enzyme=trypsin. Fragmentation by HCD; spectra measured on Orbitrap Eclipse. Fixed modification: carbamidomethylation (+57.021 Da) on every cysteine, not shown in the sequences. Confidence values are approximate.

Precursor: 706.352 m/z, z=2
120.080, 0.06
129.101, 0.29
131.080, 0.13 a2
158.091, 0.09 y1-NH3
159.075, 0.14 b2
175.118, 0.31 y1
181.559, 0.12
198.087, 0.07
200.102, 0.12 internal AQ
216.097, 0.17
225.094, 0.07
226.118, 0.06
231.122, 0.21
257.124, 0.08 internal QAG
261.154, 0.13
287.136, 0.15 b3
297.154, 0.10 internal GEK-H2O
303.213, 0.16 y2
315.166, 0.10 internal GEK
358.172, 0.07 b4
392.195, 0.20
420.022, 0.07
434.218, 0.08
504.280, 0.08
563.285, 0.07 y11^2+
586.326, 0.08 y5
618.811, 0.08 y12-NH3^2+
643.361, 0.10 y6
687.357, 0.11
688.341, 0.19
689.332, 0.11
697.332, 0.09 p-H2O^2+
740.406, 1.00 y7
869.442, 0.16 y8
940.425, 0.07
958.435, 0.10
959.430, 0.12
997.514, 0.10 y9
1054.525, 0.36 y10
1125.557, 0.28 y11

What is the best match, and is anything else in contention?
* SAQAGQEPGPGEKR | 0.99

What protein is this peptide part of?
Ras-related protein Rab-25 (RAB25, P57735), residues 194 to 207.

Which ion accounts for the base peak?
Peak at m/z 740.406, assigned y7: the last 7 residues (PGPGEKR), charge 1+.